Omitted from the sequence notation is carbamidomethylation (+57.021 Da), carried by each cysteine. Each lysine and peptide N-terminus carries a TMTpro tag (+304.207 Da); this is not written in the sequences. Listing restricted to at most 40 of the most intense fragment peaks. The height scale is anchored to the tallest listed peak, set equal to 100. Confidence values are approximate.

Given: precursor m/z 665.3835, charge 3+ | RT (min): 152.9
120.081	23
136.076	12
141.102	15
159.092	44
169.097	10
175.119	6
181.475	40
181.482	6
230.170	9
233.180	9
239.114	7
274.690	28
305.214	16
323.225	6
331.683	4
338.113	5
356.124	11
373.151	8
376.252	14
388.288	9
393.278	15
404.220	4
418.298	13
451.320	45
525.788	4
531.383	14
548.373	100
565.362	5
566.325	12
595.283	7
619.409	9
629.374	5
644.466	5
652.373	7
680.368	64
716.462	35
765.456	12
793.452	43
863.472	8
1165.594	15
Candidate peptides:
  AW[+3.9949]NIWADIPAPK [0.90]
Modified residues: oxidation to kynurenine on W2 | Molecular formula: C82[13C]14H146N18[15N]4O23 | Theoretical neutral mass: 1993.1282 Da | Precursor mass error: +0.2 ppm | Bond coverage: 9 of 11 | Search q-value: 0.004 | Source protein: Alpha-aminoadipic semialdehyde dehydrogenase (Aldh7a1, Q9DBF1) | Taxon: Mus musculus | Measured neutral mass: 1993.129 Da
Ion assignments:
  141.10 int(PA-28)
  159.09 imm(W)
  169.10 int(PA)
  274.69 y2^2
  305.21 cleaved tag
  373.15 int(WAD)
  376.25 b1
  451.32 y1
  548.37 y2
  566.33 b2
  619.41 y3
  652.37 a3
  680.37 b3
  716.46 y4
  765.46 a4
  793.45 b4
  1165.59 b7

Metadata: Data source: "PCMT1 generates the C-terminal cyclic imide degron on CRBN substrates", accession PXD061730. Species in the dataset: Homo sapiens and Mus musculus. Sample conditions: run type: fraction series; material: hippocampus; tmt channels: wild type and Crbn knockout mice (4 each); fraction: 7. enzyme=trypsin. Instrument used: Orbitrap Eclipse. Fragmentation used: HCD.